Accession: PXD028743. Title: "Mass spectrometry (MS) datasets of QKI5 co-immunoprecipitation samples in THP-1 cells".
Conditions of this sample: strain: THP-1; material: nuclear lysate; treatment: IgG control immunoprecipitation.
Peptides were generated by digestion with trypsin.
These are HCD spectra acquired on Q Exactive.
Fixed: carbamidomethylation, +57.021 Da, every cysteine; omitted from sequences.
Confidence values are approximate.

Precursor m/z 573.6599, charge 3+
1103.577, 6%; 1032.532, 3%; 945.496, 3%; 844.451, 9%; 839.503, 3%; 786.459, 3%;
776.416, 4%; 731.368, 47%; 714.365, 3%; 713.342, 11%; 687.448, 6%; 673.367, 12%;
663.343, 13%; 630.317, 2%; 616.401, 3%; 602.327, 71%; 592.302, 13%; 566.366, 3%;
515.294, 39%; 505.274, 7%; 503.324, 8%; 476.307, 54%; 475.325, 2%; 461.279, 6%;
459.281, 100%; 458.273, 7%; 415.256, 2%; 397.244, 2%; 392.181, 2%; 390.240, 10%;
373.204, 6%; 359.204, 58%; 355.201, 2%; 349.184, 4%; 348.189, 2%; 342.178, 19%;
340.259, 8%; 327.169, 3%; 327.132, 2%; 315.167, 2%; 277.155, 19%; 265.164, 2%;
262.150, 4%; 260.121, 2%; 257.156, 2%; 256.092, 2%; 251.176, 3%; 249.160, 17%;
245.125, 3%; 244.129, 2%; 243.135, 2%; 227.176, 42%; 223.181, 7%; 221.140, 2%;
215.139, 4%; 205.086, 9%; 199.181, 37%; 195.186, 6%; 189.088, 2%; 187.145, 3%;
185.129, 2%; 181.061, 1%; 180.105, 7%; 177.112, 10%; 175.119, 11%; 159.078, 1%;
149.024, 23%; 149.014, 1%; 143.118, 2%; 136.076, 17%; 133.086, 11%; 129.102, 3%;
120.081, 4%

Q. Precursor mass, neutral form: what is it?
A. (m/z − 1.00728) × 3 = 1717.958 Da.

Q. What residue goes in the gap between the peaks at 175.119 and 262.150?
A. They sit 87.031 apart, and that matches serine (S) (residue mass 87.032).

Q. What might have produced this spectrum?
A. LLIKYASQSISGVPSR (probable)

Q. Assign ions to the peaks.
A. 136.08 (immonium Y); 159.08 (internal AS); 175.12 (y(1)); 180.11 (y(3)²⁺); 199.18 (a(2)); 227.18 (b(2)); 244.13 (internal SGV); 245.13 (y(2)-NH3); 262.15 (y(2)); 340.26 (b(3)); 342.18 (y(3)-NH3); 359.20 (y(3)); 458.27 (y(4)); 459.28 (b(8)²⁺); 515.29 (y(5)); 602.33 (y(6))